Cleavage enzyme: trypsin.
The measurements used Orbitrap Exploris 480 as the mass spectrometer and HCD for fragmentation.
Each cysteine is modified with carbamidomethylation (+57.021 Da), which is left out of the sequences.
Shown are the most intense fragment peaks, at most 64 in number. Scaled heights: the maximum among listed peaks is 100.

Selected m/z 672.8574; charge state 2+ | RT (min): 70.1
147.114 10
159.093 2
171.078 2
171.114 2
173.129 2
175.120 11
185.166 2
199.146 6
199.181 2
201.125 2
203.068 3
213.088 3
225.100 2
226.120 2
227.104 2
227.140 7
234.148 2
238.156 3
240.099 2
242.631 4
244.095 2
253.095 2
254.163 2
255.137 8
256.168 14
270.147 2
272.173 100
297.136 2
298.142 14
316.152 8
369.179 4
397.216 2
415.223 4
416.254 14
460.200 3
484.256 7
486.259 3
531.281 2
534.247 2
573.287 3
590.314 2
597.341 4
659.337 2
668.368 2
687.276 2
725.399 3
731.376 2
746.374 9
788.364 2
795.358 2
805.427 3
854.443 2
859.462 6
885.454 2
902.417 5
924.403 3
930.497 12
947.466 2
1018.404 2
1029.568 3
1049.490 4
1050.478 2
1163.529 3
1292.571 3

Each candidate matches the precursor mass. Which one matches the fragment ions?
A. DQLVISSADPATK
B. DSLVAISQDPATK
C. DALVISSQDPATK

B. Compare the matched b and y ions: 4 for A, 12 for B and 5 for C.

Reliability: 0.99
Fragment ions: {"147.114": "y(1)", "203.068": "b(2)", "270.147": "internal PAT", "298.142": "b(3)-H2O", "316.152": "b(3)", "397.216": "b(4)-H2O", "415.223": "b(4)", "416.254": "y(4)", "486.259": "b(5)", "531.281": "y(5)", "659.337": "y(6)", "668.368": "b(7)-H2O", "746.374": "y(7)", "859.462": "y(8)", "930.497": "y(9)", "1029.568": "y(10)"}